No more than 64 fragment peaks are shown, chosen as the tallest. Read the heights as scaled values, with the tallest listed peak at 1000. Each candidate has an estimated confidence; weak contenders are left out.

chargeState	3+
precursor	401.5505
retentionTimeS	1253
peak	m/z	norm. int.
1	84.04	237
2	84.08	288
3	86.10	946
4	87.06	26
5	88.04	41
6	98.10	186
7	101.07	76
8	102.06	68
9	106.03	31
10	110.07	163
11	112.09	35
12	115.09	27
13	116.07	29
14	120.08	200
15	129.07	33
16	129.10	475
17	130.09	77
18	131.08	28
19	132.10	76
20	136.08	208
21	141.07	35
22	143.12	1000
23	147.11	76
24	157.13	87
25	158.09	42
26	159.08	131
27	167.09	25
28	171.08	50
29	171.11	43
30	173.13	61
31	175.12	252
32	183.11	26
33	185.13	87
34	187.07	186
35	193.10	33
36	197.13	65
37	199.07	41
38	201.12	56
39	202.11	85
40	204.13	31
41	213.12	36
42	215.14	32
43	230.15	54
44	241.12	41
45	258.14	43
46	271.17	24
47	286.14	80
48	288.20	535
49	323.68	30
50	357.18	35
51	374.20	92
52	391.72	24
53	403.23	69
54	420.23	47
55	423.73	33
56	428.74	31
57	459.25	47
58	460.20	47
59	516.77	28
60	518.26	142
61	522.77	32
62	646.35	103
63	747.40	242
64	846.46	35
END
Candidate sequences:
- [Carbamidomethyl]-IDAVTKDDIR 85%
PTMs: carbamidomethylation on the N-terminus
Theoretical neutral mass: 1201.6303 Da
Precursor error: -0.5 ppm
Share of listed intensity explained: 63%
Cleavages seen: 9 of 9
Taxon: Phaeodactylum tricornutum
Interpreted peaks:
m/z 84.08: immonium K-17
m/z 86.10: immonium L/I
m/z 88.04: immonium D
m/z 112.09: immonium R-17
m/z 143.12: a1
m/z 158.09: y1-17
m/z 159.08: int. DA-28
m/z 171.11: b1
m/z 173.13: int. VT-28
m/z 175.12: y1
m/z 183.11: int. VT-18
m/z 187.07: int. DA
m/z 201.12: int. VT
m/z 230.15: int. TK
m/z 258.14: a2
m/z 271.17: y2-17
m/z 286.14: b2
m/z 288.20: y2
m/z 323.68: y5^2+
m/z 357.18: b3
m/z 374.20: y6^2+
m/z 403.23: y3
m/z 423.73: y7^2+
m/z 459.25: y8^2+
m/z 460.20: int. TKDD
m/z 516.77: y9^2+
m/z 518.26: y4
m/z 646.35: y5
m/z 747.40: y6
m/z 846.46: y7

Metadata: Species sampled: Phaeodactylum tricornutum. Experimental condition: material: cells. Proteolysis was carried out with trypsin. The mass spectrometer used for acquisition was Q Exactive Plus.